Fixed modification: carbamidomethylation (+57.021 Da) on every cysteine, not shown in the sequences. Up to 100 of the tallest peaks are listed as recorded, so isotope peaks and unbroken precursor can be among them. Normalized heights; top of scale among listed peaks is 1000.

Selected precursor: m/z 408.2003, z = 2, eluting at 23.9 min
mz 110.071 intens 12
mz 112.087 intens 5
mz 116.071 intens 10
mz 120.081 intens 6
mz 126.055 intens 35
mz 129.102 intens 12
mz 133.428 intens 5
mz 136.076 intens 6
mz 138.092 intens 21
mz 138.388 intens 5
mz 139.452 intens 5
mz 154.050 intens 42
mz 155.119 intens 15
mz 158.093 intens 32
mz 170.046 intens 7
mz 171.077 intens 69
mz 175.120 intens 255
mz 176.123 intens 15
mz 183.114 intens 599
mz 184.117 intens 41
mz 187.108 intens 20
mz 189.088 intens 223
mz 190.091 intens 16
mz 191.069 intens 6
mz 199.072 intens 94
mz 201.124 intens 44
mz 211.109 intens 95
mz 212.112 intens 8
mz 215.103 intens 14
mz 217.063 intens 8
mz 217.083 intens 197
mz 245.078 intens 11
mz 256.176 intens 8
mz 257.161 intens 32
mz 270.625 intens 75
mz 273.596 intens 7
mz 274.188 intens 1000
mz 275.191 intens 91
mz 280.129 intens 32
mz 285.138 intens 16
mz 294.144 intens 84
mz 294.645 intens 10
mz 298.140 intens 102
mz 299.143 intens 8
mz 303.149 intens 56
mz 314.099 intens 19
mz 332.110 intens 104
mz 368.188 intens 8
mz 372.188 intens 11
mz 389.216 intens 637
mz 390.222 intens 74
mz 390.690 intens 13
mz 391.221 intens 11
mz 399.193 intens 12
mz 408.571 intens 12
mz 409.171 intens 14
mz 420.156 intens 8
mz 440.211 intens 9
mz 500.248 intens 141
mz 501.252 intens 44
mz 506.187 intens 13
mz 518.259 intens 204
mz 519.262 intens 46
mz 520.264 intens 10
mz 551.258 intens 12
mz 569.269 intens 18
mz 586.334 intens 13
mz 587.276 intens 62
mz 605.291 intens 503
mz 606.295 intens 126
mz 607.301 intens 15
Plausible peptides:
- [-17.0265]-QVSEDVR: confident, 99%
Modifications: cyclisation to pyroglutamate on the N-terminus
Formula: C33H54N10O14
Mass error: +4.8 ppm
From protein: Tyrosine 3-monooxygenase (TH, P07101)
Protein positions: 181-187
Neutral mass: 814.386 Da
Residues whose order the peaks leave open: Q1-V2
Fragment assignments:
112.087 immonium R-17
158.093 y1-17
175.120 y1
176.123 y1 M+1
183.114 a2
184.117 a2 M+1
187.108 VS internal
189.088 SE-28 internal
190.091 SE-28 internal M+1
199.072 SE-18 internal
211.109 b2
212.112 b2 M+1
215.103 DV internal
217.083 SE internal
245.078 ED internal
256.176 y2-18
257.161 y2-17
274.188 y2
275.191 y2 M+1
280.129 b3-18
294.144 y5-18^2
294.645 y5-18^2 M+1
298.140 b3
299.143 b3 M+1
303.149 y5^2
314.099 SED-18 internal
332.110 SED internal
372.188 y3-17
389.216 y3
390.222 y3 M+1
399.193 precursor-18^2
500.248 y4-18
501.252 y4-18 M+1
518.259 y4
519.262 y4 M+1
520.264 y4 M+2
587.276 y5-18
605.291 y5
606.295 y5 M+1
607.301 y5 M+2

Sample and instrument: Source species: Homo sapiens. The digesting enzyme was trypsin. How were the ions fragmented? By HCD.